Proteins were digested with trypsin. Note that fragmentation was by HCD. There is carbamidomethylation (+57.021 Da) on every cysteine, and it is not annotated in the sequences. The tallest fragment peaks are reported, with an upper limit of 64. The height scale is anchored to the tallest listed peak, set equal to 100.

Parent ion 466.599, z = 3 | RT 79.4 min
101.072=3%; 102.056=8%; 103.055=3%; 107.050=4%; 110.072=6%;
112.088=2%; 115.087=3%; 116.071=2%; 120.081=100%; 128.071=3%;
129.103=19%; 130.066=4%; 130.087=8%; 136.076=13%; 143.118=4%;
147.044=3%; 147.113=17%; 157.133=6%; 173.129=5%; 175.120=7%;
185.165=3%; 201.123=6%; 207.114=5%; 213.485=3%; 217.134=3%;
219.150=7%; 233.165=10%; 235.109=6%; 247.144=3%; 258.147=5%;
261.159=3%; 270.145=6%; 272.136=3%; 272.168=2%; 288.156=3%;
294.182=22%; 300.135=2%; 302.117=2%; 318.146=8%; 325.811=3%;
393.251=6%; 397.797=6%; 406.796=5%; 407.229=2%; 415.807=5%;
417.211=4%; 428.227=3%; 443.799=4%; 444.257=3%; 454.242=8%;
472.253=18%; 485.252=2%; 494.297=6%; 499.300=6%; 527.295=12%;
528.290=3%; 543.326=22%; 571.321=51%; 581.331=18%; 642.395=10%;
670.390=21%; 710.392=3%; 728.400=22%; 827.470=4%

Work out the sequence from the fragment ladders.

The precursor, m/z 466.599 with charge state 3+, has neutral mass 1396.775 Da.

Beginning at water plus a proton (19.018), read the y ions from the C-terminus:
y1 147.113: +128.095 = K
y2 294.182: +147.069 = F
y3 393.251: +99.069 = V
y4 494.297: +101.046 = T
y5 581.331: +87.034 = S
y6 728.400: +147.069 = F
y7 827.470: +99.070 = V
Spacing between the final y ion and MH+: 570.31 = an open gap

b series, read from the N-terminus, starting from a proton (1.007):
b2 272.136: +271.129 = possibly D + R (order not shown)
b4 472.253: +200.117 = possibly L/I + S, or T + V (order not shown)
b5 571.321: +99.068 = V
b6 670.390: +99.069 = V

These singly charged ions give only part of the sequence: <271.129><200.117>VVFSTVFK.

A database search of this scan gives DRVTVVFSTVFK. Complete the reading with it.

The gap of 271.129 is DR, calculated 271.128.
The gap of 200.117 is VT, calculated 200.116.
The whole peptide comes to 1396.771 Da, against 1396.775 measured.

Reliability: 99%
Fragment ions: 147.113 (y1), 294.182 (y2), 393.251 (y3), 494.297 (y4), 581.331 (y5), 728.400 (y6), 827.470 (y7), 272.136 (b2), 472.253 (b4), 571.321 (b5), 670.390 (b6), 129.103 (y1-H2O), 130.087 (y1-NH3), 710.392 (y6-H2O), 454.242 (b4-H2O), 444.257 (a4), 543.326 (a5), 642.395 (a6), 173.129 (VT-CO internal), 201.123 (VT internal), 207.114 (FS-CO internal), 219.150 (VF-CO internal), 235.109 (FS internal), 247.144 (VF internal), 270.145 (STV-H2O internal), 288.156 (STV internal), 112.088 (R-NH3 immonium), 120.081 (F immonium)